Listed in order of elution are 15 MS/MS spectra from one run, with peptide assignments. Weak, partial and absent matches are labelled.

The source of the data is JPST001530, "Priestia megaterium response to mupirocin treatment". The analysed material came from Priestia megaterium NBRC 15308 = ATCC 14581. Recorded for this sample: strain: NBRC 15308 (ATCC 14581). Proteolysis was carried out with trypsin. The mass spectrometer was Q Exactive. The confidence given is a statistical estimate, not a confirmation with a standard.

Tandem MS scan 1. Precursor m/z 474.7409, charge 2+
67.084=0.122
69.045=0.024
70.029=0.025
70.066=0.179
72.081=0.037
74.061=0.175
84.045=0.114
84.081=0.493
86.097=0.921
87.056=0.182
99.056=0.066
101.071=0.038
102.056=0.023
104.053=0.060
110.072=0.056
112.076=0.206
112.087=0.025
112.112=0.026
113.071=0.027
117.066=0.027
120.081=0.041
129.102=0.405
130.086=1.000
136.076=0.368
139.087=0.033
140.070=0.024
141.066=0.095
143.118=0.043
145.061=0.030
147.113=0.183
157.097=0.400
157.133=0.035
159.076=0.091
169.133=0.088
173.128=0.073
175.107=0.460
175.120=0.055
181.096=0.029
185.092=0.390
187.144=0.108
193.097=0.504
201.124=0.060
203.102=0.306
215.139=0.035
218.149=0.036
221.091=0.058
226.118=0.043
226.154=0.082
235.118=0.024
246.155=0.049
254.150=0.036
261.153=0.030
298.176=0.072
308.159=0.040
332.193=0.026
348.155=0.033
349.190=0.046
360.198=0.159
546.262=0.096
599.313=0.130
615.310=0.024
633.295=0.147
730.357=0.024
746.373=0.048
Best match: TTLSADANR 0.80
Matched peaks: 86.097 [immonium L/I], 175.107 [a2], 185.092 [b2-H2O], 203.102 [b2], 87.056 [immonium N], 74.061 [a1], 360.198 [y3], 633.295 [y6], 546.262 [y5], 298.176 [b3-H2O], 175.120 [y1], 746.373 [y7], 112.087 [immonium R-NH3]

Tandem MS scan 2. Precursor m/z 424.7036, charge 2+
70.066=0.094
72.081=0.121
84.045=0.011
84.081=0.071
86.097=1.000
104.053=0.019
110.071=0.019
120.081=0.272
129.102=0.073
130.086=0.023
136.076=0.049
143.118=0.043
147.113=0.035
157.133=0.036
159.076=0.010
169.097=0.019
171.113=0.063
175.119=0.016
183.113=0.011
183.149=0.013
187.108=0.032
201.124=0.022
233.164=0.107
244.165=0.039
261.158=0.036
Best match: LGGMDMPK 0.35
Matched peaks: 86.097 [immonium L/I], 70.066 [immonium P], 129.102 [y1-H2O], 84.081 [immonium K-NH3], 171.113 [b2], 143.118 [a2], 244.165 [y2], 147.113 [y1], 130.086 [y1-NH3], 104.053 [immonium M]

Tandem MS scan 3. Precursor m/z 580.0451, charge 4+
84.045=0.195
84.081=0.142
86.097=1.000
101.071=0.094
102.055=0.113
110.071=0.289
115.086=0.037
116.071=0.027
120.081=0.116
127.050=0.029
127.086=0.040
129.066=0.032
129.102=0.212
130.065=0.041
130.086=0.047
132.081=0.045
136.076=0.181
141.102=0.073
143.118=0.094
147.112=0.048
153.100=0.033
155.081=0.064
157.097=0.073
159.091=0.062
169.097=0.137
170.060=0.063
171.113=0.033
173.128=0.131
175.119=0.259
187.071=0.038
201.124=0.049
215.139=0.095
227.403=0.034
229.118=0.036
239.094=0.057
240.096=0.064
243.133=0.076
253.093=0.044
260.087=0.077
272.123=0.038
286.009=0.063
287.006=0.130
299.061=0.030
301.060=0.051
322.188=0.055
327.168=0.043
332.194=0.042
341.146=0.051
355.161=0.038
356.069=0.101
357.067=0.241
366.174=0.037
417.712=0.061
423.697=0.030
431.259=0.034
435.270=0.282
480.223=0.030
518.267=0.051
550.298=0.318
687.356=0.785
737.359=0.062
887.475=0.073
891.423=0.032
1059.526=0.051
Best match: not identified

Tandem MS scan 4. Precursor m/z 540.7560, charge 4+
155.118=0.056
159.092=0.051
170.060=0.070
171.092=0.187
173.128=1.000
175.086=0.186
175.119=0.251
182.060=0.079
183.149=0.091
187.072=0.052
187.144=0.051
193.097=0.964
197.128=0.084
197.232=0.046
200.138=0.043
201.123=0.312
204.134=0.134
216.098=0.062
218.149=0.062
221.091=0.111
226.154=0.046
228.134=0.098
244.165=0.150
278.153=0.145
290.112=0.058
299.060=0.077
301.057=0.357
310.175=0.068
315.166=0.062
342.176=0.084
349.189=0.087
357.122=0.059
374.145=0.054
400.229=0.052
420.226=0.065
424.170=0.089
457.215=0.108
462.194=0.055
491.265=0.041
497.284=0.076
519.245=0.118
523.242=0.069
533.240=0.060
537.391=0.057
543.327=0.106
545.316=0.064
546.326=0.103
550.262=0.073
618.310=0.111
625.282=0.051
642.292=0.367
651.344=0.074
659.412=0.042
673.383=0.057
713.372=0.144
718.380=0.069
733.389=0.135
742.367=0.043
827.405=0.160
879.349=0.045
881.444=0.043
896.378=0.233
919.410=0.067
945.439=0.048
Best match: no peptide assigned

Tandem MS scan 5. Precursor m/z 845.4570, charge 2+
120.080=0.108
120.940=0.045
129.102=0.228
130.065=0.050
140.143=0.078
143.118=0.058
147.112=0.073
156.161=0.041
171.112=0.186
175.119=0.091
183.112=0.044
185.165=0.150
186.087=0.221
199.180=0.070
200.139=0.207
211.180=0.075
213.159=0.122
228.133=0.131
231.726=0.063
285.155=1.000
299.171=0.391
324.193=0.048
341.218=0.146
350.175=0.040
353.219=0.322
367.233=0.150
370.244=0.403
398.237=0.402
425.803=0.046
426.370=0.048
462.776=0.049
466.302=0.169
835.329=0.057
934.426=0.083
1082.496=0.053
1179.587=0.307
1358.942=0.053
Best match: VANLIPSTQYEEVVK 0.90
PTMs: none
Precursor error: +0.6 ppm
Matched peaks: 285.155 [b3], 370.244 [a4], 398.237 [b4], 299.171 [internal ANL], 1179.587 [y10], 129.102 [y1-H2O], 171.112 [b2], 341.218 [internal NLI], 147.112 [y1], 143.118 [a2]

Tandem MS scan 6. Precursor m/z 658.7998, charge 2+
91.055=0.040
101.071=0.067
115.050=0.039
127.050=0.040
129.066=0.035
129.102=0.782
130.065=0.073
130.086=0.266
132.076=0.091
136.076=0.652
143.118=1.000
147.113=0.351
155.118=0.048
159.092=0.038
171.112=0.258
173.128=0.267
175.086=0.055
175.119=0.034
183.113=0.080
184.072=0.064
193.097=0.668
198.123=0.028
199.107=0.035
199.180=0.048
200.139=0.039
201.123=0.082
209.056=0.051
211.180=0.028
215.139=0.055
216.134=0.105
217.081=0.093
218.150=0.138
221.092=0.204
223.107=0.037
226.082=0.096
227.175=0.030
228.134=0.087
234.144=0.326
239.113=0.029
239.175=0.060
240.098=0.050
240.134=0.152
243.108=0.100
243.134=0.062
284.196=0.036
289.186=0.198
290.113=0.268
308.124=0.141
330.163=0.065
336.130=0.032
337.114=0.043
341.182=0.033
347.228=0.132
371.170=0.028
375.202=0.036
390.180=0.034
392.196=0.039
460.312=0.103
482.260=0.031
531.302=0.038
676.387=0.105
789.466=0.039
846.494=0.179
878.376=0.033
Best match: no peptide assigned
Seems to contain ions of: GLINQQTDEKGLSELLSK (3+, m/z 658.36): 147.113 [y1], 171.112 [b2], 234.144 [y2], 284.196 [b3], 347.228 [y3], 460.312 [y4], 676.387 [y6], 789.466 [y7], 846.494 [y8]

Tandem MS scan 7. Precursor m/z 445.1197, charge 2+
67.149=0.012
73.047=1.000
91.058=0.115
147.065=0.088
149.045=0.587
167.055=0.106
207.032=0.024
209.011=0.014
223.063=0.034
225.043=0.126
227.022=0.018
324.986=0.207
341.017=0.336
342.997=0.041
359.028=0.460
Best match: unknown

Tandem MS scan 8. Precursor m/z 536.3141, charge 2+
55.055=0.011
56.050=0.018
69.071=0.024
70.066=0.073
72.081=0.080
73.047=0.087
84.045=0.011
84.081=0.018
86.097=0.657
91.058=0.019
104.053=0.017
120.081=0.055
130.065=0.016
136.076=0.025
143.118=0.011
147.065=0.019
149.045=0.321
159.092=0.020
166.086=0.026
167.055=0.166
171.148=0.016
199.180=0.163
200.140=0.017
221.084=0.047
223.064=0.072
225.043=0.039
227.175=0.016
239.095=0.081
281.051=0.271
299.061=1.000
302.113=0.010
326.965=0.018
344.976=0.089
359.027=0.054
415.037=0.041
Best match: none found

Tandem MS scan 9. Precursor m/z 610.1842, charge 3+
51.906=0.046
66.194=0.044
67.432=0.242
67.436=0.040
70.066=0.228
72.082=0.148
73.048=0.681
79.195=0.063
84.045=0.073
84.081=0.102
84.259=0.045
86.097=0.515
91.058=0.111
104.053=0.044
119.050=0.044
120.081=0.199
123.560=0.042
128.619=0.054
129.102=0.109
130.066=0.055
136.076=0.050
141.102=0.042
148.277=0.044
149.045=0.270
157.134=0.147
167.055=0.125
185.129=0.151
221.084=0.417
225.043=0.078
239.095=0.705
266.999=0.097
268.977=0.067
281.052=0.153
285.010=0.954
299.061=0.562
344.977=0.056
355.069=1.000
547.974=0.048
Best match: no reliable match

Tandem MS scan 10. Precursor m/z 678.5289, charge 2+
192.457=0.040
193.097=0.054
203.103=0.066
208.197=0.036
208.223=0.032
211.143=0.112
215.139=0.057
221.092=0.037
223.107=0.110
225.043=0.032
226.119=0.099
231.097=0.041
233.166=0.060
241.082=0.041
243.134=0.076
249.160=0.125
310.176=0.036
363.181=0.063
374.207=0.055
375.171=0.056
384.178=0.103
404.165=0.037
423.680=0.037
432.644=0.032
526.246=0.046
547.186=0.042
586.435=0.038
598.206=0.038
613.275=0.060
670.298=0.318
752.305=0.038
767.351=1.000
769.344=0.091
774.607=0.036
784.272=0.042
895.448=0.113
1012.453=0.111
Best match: no peptide assigned

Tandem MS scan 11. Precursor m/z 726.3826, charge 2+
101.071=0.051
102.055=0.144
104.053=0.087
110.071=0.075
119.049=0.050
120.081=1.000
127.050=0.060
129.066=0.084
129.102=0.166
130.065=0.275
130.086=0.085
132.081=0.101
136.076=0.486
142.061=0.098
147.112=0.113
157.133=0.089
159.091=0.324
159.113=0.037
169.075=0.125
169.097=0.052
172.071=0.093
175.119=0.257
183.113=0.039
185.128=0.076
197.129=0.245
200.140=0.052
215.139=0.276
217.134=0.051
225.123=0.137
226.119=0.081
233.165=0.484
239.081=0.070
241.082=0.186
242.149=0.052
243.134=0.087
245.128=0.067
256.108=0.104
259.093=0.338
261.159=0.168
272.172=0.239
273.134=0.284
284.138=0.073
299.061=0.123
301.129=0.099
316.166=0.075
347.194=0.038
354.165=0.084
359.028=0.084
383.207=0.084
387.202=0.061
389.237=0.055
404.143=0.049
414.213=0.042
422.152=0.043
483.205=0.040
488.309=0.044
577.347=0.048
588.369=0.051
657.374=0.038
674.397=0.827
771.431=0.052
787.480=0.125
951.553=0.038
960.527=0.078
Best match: FLASDFPWVIEK 0.60; alternatively EIEEYIPFAALR selected as M+1 0.20
The evidence is split between these peptides.
Matched peaks, taking the likeliest candidate: 120.081 [immonium F], 674.397 [y5], 233.165 [a2], 159.091 [immonium W], 261.159 [b2], 129.102 [y1-H2O], 102.055 [immonium E], 147.112 [y1], 130.086 [y1-NH3], 383.207 [internal PWV], 389.237 [y3], 771.431 [y6], 488.309 [y4], 657.374 [y5-NH3]

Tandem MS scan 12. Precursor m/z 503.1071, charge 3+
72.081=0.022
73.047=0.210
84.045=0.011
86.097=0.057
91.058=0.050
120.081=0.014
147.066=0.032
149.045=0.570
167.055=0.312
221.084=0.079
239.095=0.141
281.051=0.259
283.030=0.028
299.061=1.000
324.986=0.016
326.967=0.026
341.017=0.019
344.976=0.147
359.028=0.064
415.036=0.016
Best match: no confident match

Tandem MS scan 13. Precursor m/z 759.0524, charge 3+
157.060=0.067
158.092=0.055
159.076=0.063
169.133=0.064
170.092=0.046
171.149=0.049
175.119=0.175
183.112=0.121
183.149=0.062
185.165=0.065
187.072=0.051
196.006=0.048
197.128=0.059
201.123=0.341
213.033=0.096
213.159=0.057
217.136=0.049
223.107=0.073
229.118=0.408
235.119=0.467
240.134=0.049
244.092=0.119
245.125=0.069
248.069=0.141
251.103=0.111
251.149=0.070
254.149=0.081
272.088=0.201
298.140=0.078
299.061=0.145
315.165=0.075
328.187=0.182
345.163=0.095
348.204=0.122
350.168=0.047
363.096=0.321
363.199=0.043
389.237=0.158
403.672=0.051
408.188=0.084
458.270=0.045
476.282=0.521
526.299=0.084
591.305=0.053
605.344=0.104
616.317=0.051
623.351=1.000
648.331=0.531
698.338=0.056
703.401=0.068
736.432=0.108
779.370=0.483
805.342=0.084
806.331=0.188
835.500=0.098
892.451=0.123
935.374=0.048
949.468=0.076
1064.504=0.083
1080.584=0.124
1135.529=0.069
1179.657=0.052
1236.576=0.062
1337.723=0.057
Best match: unidentified

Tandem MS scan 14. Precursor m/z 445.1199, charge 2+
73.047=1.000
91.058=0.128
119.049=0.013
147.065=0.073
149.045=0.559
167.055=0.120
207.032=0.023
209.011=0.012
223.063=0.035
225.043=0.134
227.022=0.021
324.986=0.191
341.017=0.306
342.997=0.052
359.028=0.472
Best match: unassigned

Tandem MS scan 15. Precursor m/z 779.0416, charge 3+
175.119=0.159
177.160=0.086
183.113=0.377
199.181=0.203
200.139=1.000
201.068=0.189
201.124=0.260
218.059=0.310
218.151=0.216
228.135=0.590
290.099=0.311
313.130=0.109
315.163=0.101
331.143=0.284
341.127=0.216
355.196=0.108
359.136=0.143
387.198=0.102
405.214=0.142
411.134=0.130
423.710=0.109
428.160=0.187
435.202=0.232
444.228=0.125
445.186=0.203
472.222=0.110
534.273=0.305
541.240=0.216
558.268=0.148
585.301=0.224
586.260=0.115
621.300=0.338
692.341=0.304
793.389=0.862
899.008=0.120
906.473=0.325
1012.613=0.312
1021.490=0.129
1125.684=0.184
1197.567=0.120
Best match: not identified